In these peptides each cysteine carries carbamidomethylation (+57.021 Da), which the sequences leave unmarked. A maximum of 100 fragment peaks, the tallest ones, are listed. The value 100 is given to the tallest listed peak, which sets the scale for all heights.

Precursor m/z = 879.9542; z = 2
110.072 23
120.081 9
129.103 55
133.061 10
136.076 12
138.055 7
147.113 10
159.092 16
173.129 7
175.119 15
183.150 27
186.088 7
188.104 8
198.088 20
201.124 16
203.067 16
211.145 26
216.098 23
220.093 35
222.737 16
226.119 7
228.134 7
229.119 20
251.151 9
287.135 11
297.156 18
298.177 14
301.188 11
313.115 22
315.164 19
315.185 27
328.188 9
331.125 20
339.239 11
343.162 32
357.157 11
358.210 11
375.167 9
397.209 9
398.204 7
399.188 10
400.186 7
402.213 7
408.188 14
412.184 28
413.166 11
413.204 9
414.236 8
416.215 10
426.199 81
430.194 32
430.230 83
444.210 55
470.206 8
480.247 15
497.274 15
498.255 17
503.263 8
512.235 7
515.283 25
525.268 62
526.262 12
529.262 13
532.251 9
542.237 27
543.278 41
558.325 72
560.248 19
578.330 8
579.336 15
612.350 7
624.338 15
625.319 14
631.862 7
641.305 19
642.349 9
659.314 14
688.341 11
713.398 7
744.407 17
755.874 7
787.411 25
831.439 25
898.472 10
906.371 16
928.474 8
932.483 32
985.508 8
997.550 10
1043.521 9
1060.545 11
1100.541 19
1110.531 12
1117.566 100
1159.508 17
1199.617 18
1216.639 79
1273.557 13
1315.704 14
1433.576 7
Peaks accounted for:
133.06	y1
220.09	y2
430.23	y4
558.33	y5
744.41	y6
831.44	y7
932.48	y8
1060.55	y9
1117.57	y10
1216.64	y11
1315.70	y12
229.12	b2
343.16	b3
444.21	b4
543.28	b5
642.35	b6
928.47	b9
203.07	y2-NH3
413.20	y4-NH3
1043.52	y9-NH3
1100.54	y10-NH3
1199.62	y11-NH3
426.20	b4-H2O
525.27	b5-H2O
624.34	b6-H2O
625.32	b6-NH3
201.12	a2
315.16	a3
416.22	a4
515.28	a5
183.15	int. PI-CO
186.09	int. GQ
188.10	int. NT-CO
198.09	int. NT-H2O
211.15	int. PI
216.10	int. NT
287.14	int. GQT
298.18	int. PIS
313.12	int. DNT-H2O
315.19	int. WK
331.13	int. DNT
339.24	int. KPI
357.16	int. TSW-H2O
375.17	int. TSW
402.21	int. SWK
414.24	int. NTVV
430.19	int. DNTV
503.26	int. TSWK
159.09	W immonium
Peptide call: LDNTVVGQTSWKPISN
Match probability: 0.99
Mods: none
Precursor mass error: -0.5 ppm
Bond coverage: 13 of 15
Order not fixed by the main ion series: L1-D2, P13-I14

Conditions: The biological source of the sample is Homo sapiens. Sample details: material: bladder tissue; method: LC-MS/MS, Q Exactive HF. Fragmentation by HCD.